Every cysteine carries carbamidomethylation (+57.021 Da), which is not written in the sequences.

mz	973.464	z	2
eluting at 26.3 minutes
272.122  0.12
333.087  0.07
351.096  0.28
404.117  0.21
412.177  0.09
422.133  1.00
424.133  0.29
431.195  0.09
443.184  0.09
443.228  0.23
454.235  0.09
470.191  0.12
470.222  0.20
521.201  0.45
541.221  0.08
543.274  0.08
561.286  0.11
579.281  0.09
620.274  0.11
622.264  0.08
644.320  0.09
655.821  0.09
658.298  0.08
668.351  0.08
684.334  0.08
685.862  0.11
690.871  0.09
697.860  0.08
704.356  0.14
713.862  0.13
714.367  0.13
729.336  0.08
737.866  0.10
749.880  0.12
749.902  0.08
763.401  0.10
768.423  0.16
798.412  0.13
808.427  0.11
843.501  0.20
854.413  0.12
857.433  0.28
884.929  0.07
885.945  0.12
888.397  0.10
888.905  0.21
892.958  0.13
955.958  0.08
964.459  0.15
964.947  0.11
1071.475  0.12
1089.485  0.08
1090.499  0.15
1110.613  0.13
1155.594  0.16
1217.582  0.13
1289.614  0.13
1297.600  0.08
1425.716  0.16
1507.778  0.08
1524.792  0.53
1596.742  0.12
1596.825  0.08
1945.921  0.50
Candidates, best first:
* VAEN(+0.98)GSVAKPVTGDVVAN(+0.98)GC: 85%
* another sequence or form: 15%
Modified residues: deamidation on N4 and deamidation on N18
Theoretical neutral mass: 1944.9099 Da
Matched intensity: 51%
Bond coverage: 9 of 19
Stretches of unproven order: V1-A2, E3-G5, S6-V7, P10-D14, N18-C20
Peak assignments:
272.122  0.12 "internal-GDV"
333.087  0.07 "y3-H2O+"
351.096  0.28 "y3+"
404.117  0.21 "?"
412.177  0.09 "?"
422.133  1.00 "y4+"
424.133  0.29 "?"
431.195  0.09 "?"
443.184  0.09 "?"
443.228  0.23 "?"
454.235  0.09 "?"
470.191  0.12 "?"
470.222  0.20 "internal-PVTGD"
521.201  0.45 "y5+"
541.221  0.08 "b6-H2O+"
543.274  0.08 "?"
561.286  0.11 "?"
579.281  0.09 "?"
620.274  0.11 "y6+"
622.264  0.08 "?"
644.320  0.09 "?"
655.821  0.09 "?"
658.298  0.08 "b7+"
668.351  0.08 "?"
684.334  0.08 "?"
685.862  0.11 "?"
690.871  0.09 "?"
697.860  0.08 "?"
704.356  0.14 "b15-H2O++"
713.862  0.13 "?"
714.367  0.13 "?"
729.336  0.08 "b8+"
737.866  0.10 "y15++"
749.880  0.12 "?"
749.902  0.08 "?"
763.401  0.10 "?"
768.423  0.16 "?"
798.412  0.13 "b17++"
808.427  0.11 "?"
843.501  0.20 "?"
854.413  0.12 "?"
857.433  0.28 "b9+"
884.929  0.07 "?"
885.945  0.12 "?"
888.397  0.10 "y18++"
888.905  0.21 "?"
892.958  0.13 "?"
955.958  0.08 "?"
964.459  0.15 "p-H2O++"
964.947  0.11 "p-NH3++"
1071.475  0.12 "y11-H2O+"
1089.485  0.08 "y11+"
1090.499  0.15 "?"
1110.613  0.13 "?"
1155.594  0.16 "?"
1217.582  0.13 "y12+"
1289.614  0.13 "?"
1297.600  0.08 "?"
1425.716  0.16 "b15+"
1507.778  0.08 "b16-NH3+"
1524.792  0.53 "b16+"
1596.742  0.12 "?"
1596.825  0.08 "?"
1945.921  0.50 "p+"

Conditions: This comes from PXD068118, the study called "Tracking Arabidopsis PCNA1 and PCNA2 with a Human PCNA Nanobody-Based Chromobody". The sample originates from Arabidopsis thaliana. Conditions of this sample: material: flower buds; treatment: pull-down with RFP-Trap; extract: formaldehyde cross-linked RFP-Trap immunoprecipitate. Enzyme: trypsin. MS instrument: timsTOF Pro 2.